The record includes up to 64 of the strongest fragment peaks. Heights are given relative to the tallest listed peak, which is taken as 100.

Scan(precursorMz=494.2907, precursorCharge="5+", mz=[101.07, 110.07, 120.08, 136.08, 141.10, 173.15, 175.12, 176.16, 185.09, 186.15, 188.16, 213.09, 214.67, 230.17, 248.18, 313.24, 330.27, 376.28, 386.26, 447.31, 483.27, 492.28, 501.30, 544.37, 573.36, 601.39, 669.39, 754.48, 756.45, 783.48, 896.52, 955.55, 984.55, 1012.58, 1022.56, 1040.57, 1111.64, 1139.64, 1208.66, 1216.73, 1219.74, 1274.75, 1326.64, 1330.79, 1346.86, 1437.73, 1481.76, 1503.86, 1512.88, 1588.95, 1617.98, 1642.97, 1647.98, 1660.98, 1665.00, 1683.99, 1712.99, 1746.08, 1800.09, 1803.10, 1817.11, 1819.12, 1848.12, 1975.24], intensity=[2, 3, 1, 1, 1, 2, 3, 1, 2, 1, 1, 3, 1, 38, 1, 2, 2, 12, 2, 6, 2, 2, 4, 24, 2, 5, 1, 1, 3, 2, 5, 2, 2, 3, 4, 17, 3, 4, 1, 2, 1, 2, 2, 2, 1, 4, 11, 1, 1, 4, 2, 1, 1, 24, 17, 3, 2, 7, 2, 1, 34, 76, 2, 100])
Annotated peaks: 101.07 (imm(Q)); 230.17 (tag ion); 376.28 (y1+); 447.31 (y2+); 483.27 (b7-H2O++); 492.28 (b7++); 501.30 (b2+); 544.37 (y3+); 669.39 (b4+); 756.45 (y5+); 896.52 (b6+); 1012.58 (a8+); 1022.56 (b8-H2O+); 1040.57 (b8+); 1111.64 (a9+); 1139.64 (b9+); 1208.66 (b10-H2O+)
Top candidate: (tmt)-RDPALNSGVSQK(tmt)PDPAK(tmt) (99%)
Chemical formula: C99[13C]12H186N27[15N]3O32; Explained intensity: 28%; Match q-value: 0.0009; Organism: Homo sapiens; Measured neutral mass: 2466.417 Da

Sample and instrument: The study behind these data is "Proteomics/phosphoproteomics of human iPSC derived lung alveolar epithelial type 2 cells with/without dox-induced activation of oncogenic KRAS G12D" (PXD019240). This one is from Homo sapiens. Sample details: strain: iPSC line with NKX2-1 GFP and SFTPC tdTomato reporters; material: iPSC-derived alveolar epithelial type 2 cells; genotype: doxycycline-inducible KRAS G12D in AAVS1; extract: whole proteome; tmt mix: doxycycline vs vehicle. The digest was prepared with trypsin. Acquired on Q Exactive HF-X. These are deconvoluted peaks, so an ion of higher charge, the precursor included, can appear at its 1+ m/z.